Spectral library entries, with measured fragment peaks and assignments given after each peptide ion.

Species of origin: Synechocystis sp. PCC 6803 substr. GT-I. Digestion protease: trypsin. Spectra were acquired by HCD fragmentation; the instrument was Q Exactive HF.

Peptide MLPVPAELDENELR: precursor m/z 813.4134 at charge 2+
120.081 1
129.102 1
136.076 1
141.102 4 int(PA-CO)
169.097 8 int(PA)
169.134 39 int(PV-CO)
172.116 4
175.119 3 y1
197.129 23 int(PV)
211.144 1 int(LP)
217.137 23 a2
245.132 15 b2
260.197 2
277.155 1
288.203 4 y2
298.140 7 int(PAE)
299.171 2
304.214 1
310.212 2 int(LPV)
324.174 2 b3-H2O
328.169 2
336.155 1
342.185 15 b3
411.223 3 int(PAEL)
413.258 3 a4
441.198 3
441.252 2 b4
481.241 1
500.272 2
526.249 2 int(PAELD)
526.288 1
531.289 3 y4
552.279 1
554.283 2
584.284 2 y10-H2O(2+)
593.291 62 y10(2+)
594.286 2
611.352 1
642.826 2 y11(2+)
660.331 8 y5
682.388 1
691.351 3 y12(2+)
747.893 1 y13(2+)
775.358 9 y6
888.441 9 y7
898.379 1
975.476 1
1017.485 12 y8
1088.521 9 y9
1138.556 1
1168.557 2 y10-NH3
1185.575 100 y10
1284.645 4 y11
1381.698 20 y12
Certainty: confident, 99%

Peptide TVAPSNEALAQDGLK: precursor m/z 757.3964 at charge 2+
129.102 4 y1-H2O
130.086 4 y1-NH3
136.076 36
141.102 10 int(AP-CO)
143.118 3 int(VA-CO)
147.113 10 y1
157.097 9 int(PS-CO)
169.098 6 int(AP)
171.113 8 int(VA)
173.129 76 a2
175.119 2
185.092 13 int(PS)
201.124 89 b2
202.082 1 int(SN)
224.103 3
235.107 4
242.113 3
244.093 2 int(NE)
249.160 14
254.150 2 b3-H2O
256.129 4 int(APS)
260.197 2 y2
272.161 23 b3
277.155 5
281.125 4 int(PSN-H2O)
289.155 8
296.161 2
299.135 8 int(PSN)
315.130 2 int(NEA)
317.218 17 y3
331.125 2 int(SNE)
334.176 31
348.192 6
370.172 3 int(APSN)
400.183 4
412.230 3
419.265 7
428.178 17 int(PSNE)
432.246 8 y4
447.260 6
471.221 3
476.228 8
482.188 4
499.214 16 int(PSNEA)
499.251 1
511.256 3
534.724 2
542.294 2 y5-H2O
543.277 3 y5-NH3
560.304 15 y5
570.253 2
605.273 2
612.297 6 int(PSNEAL)
612.813 6 y12-H2O(2+)
613.309 13 y12-NH3(2+)
621.820 100 y12(2+)
631.341 34 y6
648.337 2 y13-H2O(2+)
648.828 7 y13-NH3(2+)
655.318 5
657.338 42 y13(2+)
666.310 4
678.041 2
683.337 6
719.309 9
744.426 30 y7
755.379 2
770.343 9
803.365 3
815.462 42 y8
834.341 16
836.405 5
841.379 15
863.419 2
863.921 5
905.379 20
926.412 7
933.967 3
934.469 11
944.505 16 y9
977.986 8
997.457 4
1004.443 20
1013.507 4
1042.522 1
1058.548 23 y10
1068.441 31
1068.563 2
1096.526 2
1117.527 3
1127.564 3 y11-H2O
1145.581 36 y11
1155.565 2
1156.553 5
1181.532 5
1203.557 2
1224.619 3 y12-H2O
1242.634 67 y12
1243.480 2
1313.670 25 y13
Certainty: confident, 99%

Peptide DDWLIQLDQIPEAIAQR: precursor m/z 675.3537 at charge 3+
159.092 26 imm(W)
169.134 2
175.119 6 y1
195.113 7
197.129 4
199.108 5
214.155 3
227.102 7
242.150 7
244.093 8
270.108 4
298.139 6 int(PEA)
300.171 2
340.150 2
355.234 3 int(LIQ)
357.176 9 int(QLD)
369.177 3
374.216 7 y3
377.203 2
392.719 34 y7(2+)
399.130 3 b3-H2O
417.140 25 b3
434.274 2
437.027 4
437.276 5
464.792 5
465.042 5
470.261 5 int(IQLD)
471.296 5
471.547 3
485.236 5 int(QLDQ)
487.298 5 y4
492.559 5
492.811 8
499.064 4
499.314 7
500.817 4
505.568 1
506.070 3
508.320 2
508.987 1
516.994 3
520.328 6
520.578 4
522.080 4
522.330 6
526.831 9
527.082 11
530.225 22 b4
543.345 3
543.596 2
545.676 3
548.347 4
554.016 4
558.335 17 y5
564.606 4
564.855 6
585.869 6
586.120 9
586.371 8
591.037 2
598.319 3
600.377 3
603.371 1
607.133 12
607.383 17
628.394 11
628.646 14
628.898 13
632.902 3
633.151 3
633.401 4
635.736 3
643.307 10 b5
649.659 25
649.909 39
650.160 32
654.161 10
654.413 11
654.663 13
670.422 5
670.673 3
670.922 50
671.173 100
671.423 63
687.378 11 y6
702.441 2
711.404 3
771.366 5 b6
773.155 3
784.431 100 y7
801.173 3
829.524 3
883.468 3
884.456 4 b7
897.513 3 y8
982.533 3
1025.577 3 y9
1140.595 4 y10
1253.684 3 y11
Certainty: confident, 99%

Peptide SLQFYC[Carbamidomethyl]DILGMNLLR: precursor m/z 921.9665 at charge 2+
136.076 24 imm(Y)
157.134 10
158.093 10 y1-NH3
169.134 8
173.129 53 a2
175.119 23 y1
183.149 32
185.128 5
185.165 11
186.087 16
201.123 42 b2
211.144 43
213.160 33
217.082 24
217.137 15
219.134 10
227.175 10
231.098 50
231.111 8
242.150 10
245.077 61
245.131 21
248.140 17
270.181 9
276.135 17
285.156 5
288.202 9 y2
299.172 26
304.218 6
310.212 11
316.096 10
316.114 14
318.129 10
324.228 21
326.244 21
329.182 70 b3
334.106 21
344.197 8
381.214 9
381.249 10
398.238 11
401.286 5 y3
412.255 12
439.127 9 int(YC[Carbamidomethyl]D)
445.244 9
447.191 20
449.169 14
455.268 5
476.250 23 b4
483.329 16
505.227 5
511.327 18
515.332 19 y4
518.173 5
536.279 5
540.318 5
576.293 5
578.797 5
584.804 14
615.273 9
620.252 11
628.226 11
628.727 12
639.315 16 b5
646.371 8 y5
657.327 22
657.398 10
677.274 38
699.278 5
703.392 82 y6
746.313 17
772.418 11
776.342 19
812.904 15 y13-H2O(2+)
816.476 72 y7
831.335 5
847.380 27
859.398 12
896.560 15
905.567 21
929.560 35 y8
941.447 10
946.446 18
956.448 5
958.466 27
972.482 5
1028.540 9
1044.587 42 y9
1053.534 16
1069.530 9
1071.550 93
1156.584 57
1204.618 100 y10
1264.673 8
1281.687 20
1284.642 13
1326.483 15
1367.682 97 y11
1514.750 77 y12
1642.805 5 y13
Certainty: confident, 99%

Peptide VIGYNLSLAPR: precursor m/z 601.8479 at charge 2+
84.045 1
86.097 55 imm(L/I)
87.056 3 imm(N)
102.055 1
120.081 8
129.102 1
136.076 12 imm(Y)
147.113 1
157.097 1
169.097 1 int(AP)
171.113 2 int(IG)
173.128 2 int(LS-CO)
175.119 4 y1
177.102 1
185.129 1 int(LA)
185.165 85 a2
193.097 6 int(GY-CO)
200.140 2 int(NL-CO)
201.124 1 int(LS)
204.135 2
211.409 1
213.160 24 b2
221.093 3 int(GY)
228.134 2 int(NL)
233.165 7
255.145 4 y2-NH3
261.160 2
270.181 13 b3
272.172 10 y2
278.113 2 int(YN)
326.183 1 y3-NH3
335.135 4 int(GYN)
339.203 1
343.209 9 y3
374.240 2
387.236 2
403.197 1
405.250 5
420.225 1
448.219 4 int(IGYN)
456.293 9 y4
473.308 2
502.266 3
516.281 1
530.260 2 b5-NH3
543.325 28 y5
547.289 1 b5
551.294 2
557.307 2
630.324 1
656.409 15 y6
665.338 2
666.325 1
673.424 1
753.428 2 y7-NH3
770.452 30 y7
780.364 3
795.358 1
933.516 11 y8
943.428 5
972.534 1 y9-H2O
973.512 3 y9-NH3
990.537 100 y9
1103.621 4 y10
Certainty: confident, 99%